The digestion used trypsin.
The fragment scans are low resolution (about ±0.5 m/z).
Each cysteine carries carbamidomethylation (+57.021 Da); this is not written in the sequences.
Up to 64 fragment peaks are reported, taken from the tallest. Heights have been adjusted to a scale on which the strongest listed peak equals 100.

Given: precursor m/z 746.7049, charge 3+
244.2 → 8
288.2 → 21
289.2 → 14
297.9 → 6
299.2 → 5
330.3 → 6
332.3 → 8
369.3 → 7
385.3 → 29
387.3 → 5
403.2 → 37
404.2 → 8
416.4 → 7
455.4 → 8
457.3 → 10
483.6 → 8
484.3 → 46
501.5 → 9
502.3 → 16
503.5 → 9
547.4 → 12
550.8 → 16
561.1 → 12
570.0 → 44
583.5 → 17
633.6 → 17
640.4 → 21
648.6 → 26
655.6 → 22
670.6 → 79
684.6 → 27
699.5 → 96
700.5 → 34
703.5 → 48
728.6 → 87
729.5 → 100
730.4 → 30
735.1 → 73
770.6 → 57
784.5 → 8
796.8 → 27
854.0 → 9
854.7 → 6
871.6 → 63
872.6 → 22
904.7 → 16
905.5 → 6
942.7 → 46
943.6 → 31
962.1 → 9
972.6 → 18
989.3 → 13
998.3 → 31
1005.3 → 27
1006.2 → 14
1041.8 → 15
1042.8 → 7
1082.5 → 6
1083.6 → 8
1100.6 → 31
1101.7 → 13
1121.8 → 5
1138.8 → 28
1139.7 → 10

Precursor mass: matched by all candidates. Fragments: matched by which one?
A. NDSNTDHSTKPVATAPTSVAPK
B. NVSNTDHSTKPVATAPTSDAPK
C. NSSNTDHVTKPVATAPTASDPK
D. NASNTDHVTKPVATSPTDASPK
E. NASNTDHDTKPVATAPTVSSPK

It's A: NDSNTDHSTKPVATAPTSVAPK.

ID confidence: high, 99%
Ion assignments: 244.2: y2, 299.2: b3-H2O, 501.5: y5, 550.8: b10^2, 561.1: y12-H2O^2, 570.0: y12^2, 670.6: y20^3, 684.6: y14^2 or b13^2, 699.5: y7, 700.5: y7 isotope, 735.1: b14^2, 770.6: y8, 784.5: b7, 796.8: y16^2, 854.0: y17^2, 871.6: y9, 872.6: y9 isotope, 904.7: y18^2, 942.7: y10, 943.6: y10 isotope, 972.6: b9, 998.3: b20^2, 1005.3: y20^2, 1041.8: y11, 1042.8: y11 isotope, 1082.5: b10-H2O, 1083.6: b10-NH3, 1100.6: b10, 1101.7: b10 isotope, 1121.8: y12-NH3, 1138.8: y12, 1139.7: y12 isotope